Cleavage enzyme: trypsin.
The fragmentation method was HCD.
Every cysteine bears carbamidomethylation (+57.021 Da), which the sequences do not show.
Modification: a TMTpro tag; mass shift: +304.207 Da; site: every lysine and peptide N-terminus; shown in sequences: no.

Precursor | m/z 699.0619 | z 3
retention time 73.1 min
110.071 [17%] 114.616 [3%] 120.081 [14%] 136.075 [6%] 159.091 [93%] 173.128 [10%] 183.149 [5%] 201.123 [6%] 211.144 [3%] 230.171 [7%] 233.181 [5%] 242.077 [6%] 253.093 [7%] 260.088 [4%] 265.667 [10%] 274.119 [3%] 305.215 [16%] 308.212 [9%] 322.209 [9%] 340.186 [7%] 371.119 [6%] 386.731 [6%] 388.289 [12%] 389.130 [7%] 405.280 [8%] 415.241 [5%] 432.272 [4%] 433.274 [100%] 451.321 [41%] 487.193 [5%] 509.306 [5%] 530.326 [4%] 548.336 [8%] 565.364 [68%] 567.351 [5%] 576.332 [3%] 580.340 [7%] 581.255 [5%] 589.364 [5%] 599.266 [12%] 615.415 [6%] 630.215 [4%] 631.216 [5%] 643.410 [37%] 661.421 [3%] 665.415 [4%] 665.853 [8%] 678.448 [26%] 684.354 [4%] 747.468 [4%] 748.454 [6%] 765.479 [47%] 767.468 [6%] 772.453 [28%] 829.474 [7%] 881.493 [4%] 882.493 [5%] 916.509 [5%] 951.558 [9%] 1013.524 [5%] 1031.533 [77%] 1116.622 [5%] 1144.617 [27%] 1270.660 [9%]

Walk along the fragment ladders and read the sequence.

The precursor at m/z 699.0619, charge 3+, has a neutral mass of 2094.164 Da.

The y ladder begins at 19.018 (water plus a proton) and is read from the C-terminus:
y1 451.321: +432.303 = K(+304.21)
y2 565.364: +114.043 = N
y3 678.448: +113.084 = L/I
y4 765.479: +87.031 = S
y5 951.558: +186.079 = W
MH+ minus the last y ion: 1143.61 = a gap, not read here

b series, read from the N-terminus, starting from a proton (1.007):
b1 433.274: +432.267 = Q with the terminal +304.21
b2 530.326: +97.052 = P
b3 643.410: +113.084 = L/I
b4 772.453: +129.043 = E
b5 829.474: +57.021 = G
b6 916.509: +87.035 = S
b7 1031.533: +115.024 = D
b8 1144.617: +113.084 = L/I

QPLEGSDLWSLNK is the matched peptide, and its calculated mass is 2094.161 Da. Note that the steps do not separate L from I.

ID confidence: near certain
Annotated peaks: 451.32 = y1, 565.36 = y2, 678.45 = y3, 765.48 = y4, 951.56 = y5, 433.27 = b1, 530.33 = b2, 643.41 = b3, 772.45 = b4, 829.47 = b5, 916.51 = b6, 1031.53 = b7, 1144.62 = b8, 548.34 = y2-NH3, 661.42 = y3-NH3, 747.47 = y4-H2O, 748.45 = y4-NH3, 1013.52 = b7-H2O, 405.28 = a1, 615.42 = a3, 1116.62 = a8, 173.13 = internal SL-CO, 183.15 = internal PL-CO, 201.12 = internal SL, 211.14 = internal PL, 242.08 = internal GSD-H2O, 260.09 = internal GSD, 274.12 = internal WS, 340.19 = internal PLE, 389.13 = internal EGSD, 599.27 = internal PLEGSD, 159.09 = Imm-W, 305.22 = whole tag